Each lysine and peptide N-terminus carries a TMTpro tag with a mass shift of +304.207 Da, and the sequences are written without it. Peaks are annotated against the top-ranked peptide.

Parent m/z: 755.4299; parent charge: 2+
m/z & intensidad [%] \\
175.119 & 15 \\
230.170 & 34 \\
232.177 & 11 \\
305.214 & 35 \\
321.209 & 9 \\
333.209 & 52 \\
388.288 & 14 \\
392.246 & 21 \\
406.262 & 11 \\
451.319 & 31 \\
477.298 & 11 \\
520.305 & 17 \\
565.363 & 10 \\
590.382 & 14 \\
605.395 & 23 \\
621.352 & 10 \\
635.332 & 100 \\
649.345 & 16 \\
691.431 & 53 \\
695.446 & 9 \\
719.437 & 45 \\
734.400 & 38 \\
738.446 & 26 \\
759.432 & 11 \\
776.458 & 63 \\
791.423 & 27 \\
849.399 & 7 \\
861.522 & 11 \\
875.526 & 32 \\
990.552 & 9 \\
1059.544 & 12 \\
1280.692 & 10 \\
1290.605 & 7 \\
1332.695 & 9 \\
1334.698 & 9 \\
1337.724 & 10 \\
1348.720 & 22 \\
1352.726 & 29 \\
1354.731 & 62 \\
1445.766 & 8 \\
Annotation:
  451.319 y1+ +K
  565.363 y2+ +N
  719.437 y4+ +PG
  776.458 y5+ +G
  875.526 y6+ +V
  990.552 y7+ +D
  392.246 b1+ +S
  520.305 b2+ +Q
  635.332 b3+ +D
  734.400 b4+ +V
  791.423 b5+ +G
  1059.544 b8+ +PGN
  759.432 y5-NH3+
  305.214 cleaved tag
Best candidate: SQDVGPGNK
Conf.: confident, 99%
Modified residues: only the fixed ones
Explained intensity: 48%
Source protein: Myeloid-derived growth factor (Mydgf, Q9CPT4)
Protein positions: 45-53
Organism: Mus musculus
Measured neutral mass: 1508.845 Da
Order not fixed by the main ion series: P6-G7

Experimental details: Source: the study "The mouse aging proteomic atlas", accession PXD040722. In terms of species, the sample is from Mus musculus. The sample: strain: C57BL/6J; genotype: wild type; mixed in run: ages 6, 15, 24 and 30 months. The protein sample was treated with trypsin for digestion. Acquisition instrument: Orbitrap Fusion Lumos.